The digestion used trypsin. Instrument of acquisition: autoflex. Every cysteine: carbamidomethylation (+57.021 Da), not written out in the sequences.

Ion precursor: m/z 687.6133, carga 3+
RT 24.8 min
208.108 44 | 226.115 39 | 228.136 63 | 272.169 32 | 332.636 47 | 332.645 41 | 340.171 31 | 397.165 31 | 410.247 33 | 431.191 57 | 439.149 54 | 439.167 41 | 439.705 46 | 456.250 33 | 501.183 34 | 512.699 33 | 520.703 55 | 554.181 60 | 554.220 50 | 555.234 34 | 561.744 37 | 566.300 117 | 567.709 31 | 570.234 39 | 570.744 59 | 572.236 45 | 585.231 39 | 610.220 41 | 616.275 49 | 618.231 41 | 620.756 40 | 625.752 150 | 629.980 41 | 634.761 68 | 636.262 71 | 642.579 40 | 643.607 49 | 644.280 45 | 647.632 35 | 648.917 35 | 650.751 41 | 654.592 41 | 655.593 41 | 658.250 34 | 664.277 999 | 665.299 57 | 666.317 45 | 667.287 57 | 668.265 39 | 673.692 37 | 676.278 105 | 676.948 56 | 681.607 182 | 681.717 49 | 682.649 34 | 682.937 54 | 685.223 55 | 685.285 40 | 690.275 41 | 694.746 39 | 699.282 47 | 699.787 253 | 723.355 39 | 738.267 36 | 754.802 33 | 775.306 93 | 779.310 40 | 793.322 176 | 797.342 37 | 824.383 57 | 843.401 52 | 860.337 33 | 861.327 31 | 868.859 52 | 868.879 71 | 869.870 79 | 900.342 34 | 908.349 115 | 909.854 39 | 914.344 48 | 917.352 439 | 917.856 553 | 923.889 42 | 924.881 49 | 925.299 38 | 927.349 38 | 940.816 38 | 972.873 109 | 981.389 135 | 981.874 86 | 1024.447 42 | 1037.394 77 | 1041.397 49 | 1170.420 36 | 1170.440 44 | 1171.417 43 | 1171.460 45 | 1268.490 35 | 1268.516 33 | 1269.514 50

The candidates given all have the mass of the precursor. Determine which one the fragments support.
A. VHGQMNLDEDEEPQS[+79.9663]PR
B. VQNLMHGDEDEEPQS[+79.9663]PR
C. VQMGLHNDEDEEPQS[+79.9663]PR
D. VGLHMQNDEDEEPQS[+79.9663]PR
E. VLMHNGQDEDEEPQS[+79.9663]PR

Selected: B, VQNLMHGDEDEEPQS[+79.9663]PR. Ion types: b and y; matched: 15 for A, 18 for B, 15 for C, 13 for D and 13 for E.

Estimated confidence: confident
Interpreted peaks: 226.115 PQ internal, 228.136 b2, 272.169 y2, 332.645 y5(2+), 397.165 y6(2+), 439.167 y3, 566.300 y5-98, 570.234 b10(2+), 620.756 y11-98(2+), 625.752 b11-18(2+), 634.761 b11(2+), 654.592 y16(3+), 664.277 y5, 681.607 precursor-18(3+), 690.275 b12-18(2+), 699.282 b12(2+), 723.355 b6, 738.267 y12(2+), 754.802 y13-98(2+), 775.306 y6-18, 793.322 y6, 824.383 y7-98, 860.337 y14(2+), 908.349 y15-18(2+), 917.352 y15(2+), 917.856 y15(2+) 13C, 972.873 y16-17(2+), 981.389 y16(2+), 1024.447 b9, 1037.394 y8, 1268.516 b11, 1269.514 b11 13C